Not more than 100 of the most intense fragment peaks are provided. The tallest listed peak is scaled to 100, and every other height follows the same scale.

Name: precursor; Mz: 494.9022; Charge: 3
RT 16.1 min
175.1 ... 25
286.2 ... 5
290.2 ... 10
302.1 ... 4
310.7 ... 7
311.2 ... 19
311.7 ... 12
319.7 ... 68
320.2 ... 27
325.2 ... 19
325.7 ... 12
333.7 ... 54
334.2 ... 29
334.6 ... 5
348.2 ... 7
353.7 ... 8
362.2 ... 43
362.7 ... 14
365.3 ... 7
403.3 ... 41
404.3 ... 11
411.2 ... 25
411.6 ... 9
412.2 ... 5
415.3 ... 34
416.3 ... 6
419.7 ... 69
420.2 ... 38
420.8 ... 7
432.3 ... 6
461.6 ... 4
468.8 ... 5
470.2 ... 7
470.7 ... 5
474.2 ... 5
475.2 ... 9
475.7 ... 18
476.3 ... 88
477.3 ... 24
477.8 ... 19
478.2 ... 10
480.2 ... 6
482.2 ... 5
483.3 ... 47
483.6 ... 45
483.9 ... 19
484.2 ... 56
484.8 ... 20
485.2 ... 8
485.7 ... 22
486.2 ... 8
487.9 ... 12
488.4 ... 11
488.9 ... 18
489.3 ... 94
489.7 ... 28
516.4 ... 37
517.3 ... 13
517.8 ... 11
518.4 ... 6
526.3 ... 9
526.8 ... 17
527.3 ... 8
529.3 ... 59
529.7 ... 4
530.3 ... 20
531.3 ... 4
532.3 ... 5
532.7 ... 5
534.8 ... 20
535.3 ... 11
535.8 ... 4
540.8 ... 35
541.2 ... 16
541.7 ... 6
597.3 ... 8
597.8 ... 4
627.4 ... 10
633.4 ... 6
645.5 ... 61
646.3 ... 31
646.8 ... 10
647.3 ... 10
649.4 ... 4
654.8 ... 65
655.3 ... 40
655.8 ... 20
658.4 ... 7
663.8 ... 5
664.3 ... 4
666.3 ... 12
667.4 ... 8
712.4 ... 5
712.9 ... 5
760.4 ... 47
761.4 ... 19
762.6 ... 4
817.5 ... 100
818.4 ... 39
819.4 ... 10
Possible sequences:
#1 REENHGDELLDR [99%]
Modifications: none; Elemental formula: C59H95N21O24; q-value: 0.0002; Taxon: Bifidobacterium longum; Measured neutral mass: 1481.685 Da
Interpreted peaks:
  175.1 y1
  290.2 y2
  403.3 y3
  516.4 y4
  645.5 y5
  760.4 y6
  817.5 y7
  477.8 y8++
  534.8 y9++
  286.2 b2
  415.3 b3
  529.3 b4
  666.3 b5
  333.7 b5++
  362.2 b6++
  419.7 b7++
  484.2 b8++
  540.8 b9++
  597.3 b10++
  654.8 b11++
  627.4 y5-H2O
  489.3 precursor-H2O+++
  404.3 y3 isotope
  416.3 b3 isotope
  517.3 y4 isotope
  646.3 y5 isotope
  761.4 y6 isotope
  818.4 y7 isotope

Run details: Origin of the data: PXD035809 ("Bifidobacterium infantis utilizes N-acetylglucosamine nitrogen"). The study's record names Bifidobacterium longum subsp. infantis and Bifidobacterium longum subsp. infantis ATCC 15697 = JCM 1222 = DSM 20088. Sample conditions: strain: ATCC 15697 (UMA 272); material: cells; medium: modified MRS with L-cysteine 0.03% only; time: mid-exponential phase. Digestion was done with trypsin. MS instrument: Orbitrap Fusion. Low-resolution MS/MS; allow 0.5 m/z on fragment masses.